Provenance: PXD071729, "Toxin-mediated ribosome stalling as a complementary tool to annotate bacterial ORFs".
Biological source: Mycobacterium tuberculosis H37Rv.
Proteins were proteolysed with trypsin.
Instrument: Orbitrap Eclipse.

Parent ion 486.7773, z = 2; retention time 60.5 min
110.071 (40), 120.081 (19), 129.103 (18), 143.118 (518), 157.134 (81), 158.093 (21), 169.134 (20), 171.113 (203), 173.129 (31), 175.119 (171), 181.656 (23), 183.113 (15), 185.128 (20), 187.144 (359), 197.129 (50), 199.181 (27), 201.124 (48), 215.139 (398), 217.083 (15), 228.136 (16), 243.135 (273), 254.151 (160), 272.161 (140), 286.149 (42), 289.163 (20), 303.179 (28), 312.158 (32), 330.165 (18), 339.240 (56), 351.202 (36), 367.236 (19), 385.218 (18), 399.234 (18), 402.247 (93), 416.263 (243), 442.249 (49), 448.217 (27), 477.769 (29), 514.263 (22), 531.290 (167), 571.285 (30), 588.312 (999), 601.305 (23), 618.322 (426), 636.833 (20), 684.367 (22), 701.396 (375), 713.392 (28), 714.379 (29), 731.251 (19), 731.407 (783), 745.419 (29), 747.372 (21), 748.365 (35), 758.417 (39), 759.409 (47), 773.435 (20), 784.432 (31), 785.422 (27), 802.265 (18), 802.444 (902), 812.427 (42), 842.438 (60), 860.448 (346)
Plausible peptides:
1. AVTLGDLQR	99%
Formula: C41H73N13O14
Theoretical neutral mass: 971.5400 Da
Precursor mass error: +0.1 ppm
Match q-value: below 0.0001
From protein: Uncharacterized protein Rv0048c (Rv0048c, P9WM87)
Residues: 55-63
Taxon: Mycobacterium tuberculosis
Precursor neutral mass: 971.540 Da
Residues the ladder does not order: A1-V2
What each peak is: 175.119 y1, 303.179 y2, 416.263 y3, 531.290 y4, 588.312 y5, 701.396 y6, 351.202 y6++, 802.444 y7, 171.113 b2, 272.161 b3, 158.093 y1-NH3, 286.149 y2-NH3, 399.234 y3-NH3, 514.263 y4-NH3, 571.285 y5-NH3, 684.367 y6-NH3, 784.432 y7-H2O, 785.422 y7-NH3, 254.151 b3-H2O, 367.236 b4-H2O, 143.118 a2, 477.769 precursor-H2O++, 173.129 int. VT-CO, 183.113 int. VT-H2O, 187.144 int. TL-CO, 197.129 int. TL-H2O, 201.124 int. VT, 215.139 int. TL
Looks chimeric with: IEISELNR [z=2] - 243.135 b2, 289.163 y2, 402.247 y3, 618.322 y5, 731.407 y6, 860.448 y7